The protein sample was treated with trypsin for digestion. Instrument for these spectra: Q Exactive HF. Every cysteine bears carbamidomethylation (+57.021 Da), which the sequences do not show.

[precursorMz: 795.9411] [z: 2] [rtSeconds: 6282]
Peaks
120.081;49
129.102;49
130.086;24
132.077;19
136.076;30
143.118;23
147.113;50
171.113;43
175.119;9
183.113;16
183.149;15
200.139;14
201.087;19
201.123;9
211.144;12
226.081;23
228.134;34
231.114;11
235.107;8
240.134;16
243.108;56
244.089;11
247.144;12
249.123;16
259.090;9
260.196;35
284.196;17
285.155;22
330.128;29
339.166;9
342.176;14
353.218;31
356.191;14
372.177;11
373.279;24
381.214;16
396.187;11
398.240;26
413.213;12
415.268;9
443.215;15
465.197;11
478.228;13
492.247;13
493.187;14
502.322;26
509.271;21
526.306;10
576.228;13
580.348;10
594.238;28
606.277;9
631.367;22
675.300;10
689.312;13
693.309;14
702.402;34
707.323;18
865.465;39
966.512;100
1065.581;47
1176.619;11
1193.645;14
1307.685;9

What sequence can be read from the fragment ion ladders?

The neutral mass calculated from the precursor m/z 795.9411 and charge 2+ is 1589.868 Da.

From a start of water plus a proton (19.018), the y ions read from the C-terminal end:
y1 147.113: +128.095 = K
y2 260.196: +113.083 = L/I
y3 373.279: +113.083 = L/I
y4 502.322: +129.043 = E
y5 631.367: +129.045 = E
y6 702.402: +71.035 = A
y7 865.465: +163.063 = Y
y8 966.512: +101.047 = T
y9 1065.581: +99.069 = V
y10 1193.645: +128.064 = Q
y11 1307.685: +114.040 = N
What is left from the last y ion to MH+: 283.19 = an unassigned stretch

Stepping through the b ions from the N-terminus, beginning from a proton (1.007):
b2 171.113: +170.106 = a gap, perhaps A + V, or G + L/I
b3 284.196: +113.083 = L/I
b4 398.240: +114.044 = N

The steps fix (170.106 Da)LNQVTYAEELLK, where a mass stands for residues that they leave open. Any L could be I.

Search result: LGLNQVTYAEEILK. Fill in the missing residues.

LG weighs 170.106, for the gap of 170.106.
The whole peptide comes to 1589.866 Da, against 1589.868 measured.

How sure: 0.99
Peak assignments: 129.102 y1-18; 130.086 y1-17; 136.076 imm. Y; 143.118 a2; 147.113 y1; 171.113 b2; 183.113 VT-18 internal; 200.139 LN-28 internal; 201.087 AE internal; 201.123 VT internal; 228.134 LN internal; 235.107 YA internal; 243.108 NQ internal; 259.090 EE internal; 260.196 y2; 284.196 b3; 285.155 GLN internal; 330.128 AEE internal; 342.176 NQV internal; 356.191 LNQ internal; 372.177 EEI internal; 373.279 y3; 381.214 b4-17; 398.240 b4; 413.213 GLNQ internal; 443.215 AEEI internal; 465.197 TYAE internal; 492.247 QVTY internal; 502.322 y4; 509.271 b5-17; 631.367 y5; 702.402 y6; 865.465 y7; 966.512 y8; 1065.581 y9; 1176.619 y10-17; 1193.645 y10; 1307.685 y11